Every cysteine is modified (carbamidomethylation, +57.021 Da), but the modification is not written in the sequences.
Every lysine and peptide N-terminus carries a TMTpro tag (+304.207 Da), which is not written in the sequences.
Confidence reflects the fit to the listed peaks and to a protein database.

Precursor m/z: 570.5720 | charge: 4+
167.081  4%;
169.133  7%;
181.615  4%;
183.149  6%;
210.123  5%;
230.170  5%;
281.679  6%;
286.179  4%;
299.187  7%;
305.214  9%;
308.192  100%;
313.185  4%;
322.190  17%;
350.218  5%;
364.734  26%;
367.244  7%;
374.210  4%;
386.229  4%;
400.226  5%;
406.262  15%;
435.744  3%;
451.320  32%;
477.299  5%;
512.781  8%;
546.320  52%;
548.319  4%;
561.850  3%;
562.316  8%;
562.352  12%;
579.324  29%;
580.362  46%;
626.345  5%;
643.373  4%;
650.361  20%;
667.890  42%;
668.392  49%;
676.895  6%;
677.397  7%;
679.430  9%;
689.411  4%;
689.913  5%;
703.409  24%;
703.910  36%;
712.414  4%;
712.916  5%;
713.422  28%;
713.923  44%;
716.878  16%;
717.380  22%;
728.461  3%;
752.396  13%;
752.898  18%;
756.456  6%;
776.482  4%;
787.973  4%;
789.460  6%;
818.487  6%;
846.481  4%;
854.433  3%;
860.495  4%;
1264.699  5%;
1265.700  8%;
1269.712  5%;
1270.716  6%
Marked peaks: {"y1 +K": 451.320, "y2 +E": 580.362, "y3 +V": 679.430, "y4 +P": 776.482, "y10^2": 713.422, "y12^2 +PL": 818.487, "b1 +T": 406.262, "b2 +A": 477.299, "b5 +S(ph)PL": 854.433, "b10^2": 716.878, "b11^2 +A": 752.396, "y2-18": 562.352, "y2-18^2": 281.679, "b3-98": 546.320, "b4-98": 643.373, "b5-98": 756.456, "b8-98^2": 561.850, "b9-18^2": 650.361, "b10-98^2": 667.890, "b11-98^2": 703.409, "internal-PLR": 367.244, "internal-PLRPD": 579.324, "intact tag": 305.214, "b10-98^2 13C": 668.392, "b11-98^2 13C": 703.910, "y10^2 13C": 713.923, "b10^2 13C": 717.380, "b11^2 13C": 752.898}
Match: TAS(ph)PLPLRPDAPVEK, 99%
Modifications: phosphorylation on S3
Precursor mass error: +0.2 ppm
Share of listed intensity explained: 64%
Bonds covered: 9 of 14
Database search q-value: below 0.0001
Source protein: Chromodomain-helicase-DNA-binding protein 8 (CHD8, Q9HCK8)
Residues: 1993-2007
Order taken from the database: P4-L5, P6-D10

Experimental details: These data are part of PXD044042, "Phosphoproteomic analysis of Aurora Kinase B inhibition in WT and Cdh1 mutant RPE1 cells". The origin of the sample is Homo sapiens. Sample details: strain: RPE1; material: cells; tmt mix: wild type and Cdh1 mutant, barasertib and untreated. The sample was digested using trypsin. MS instrument: Orbitrap Eclipse | fragmentation: HCD.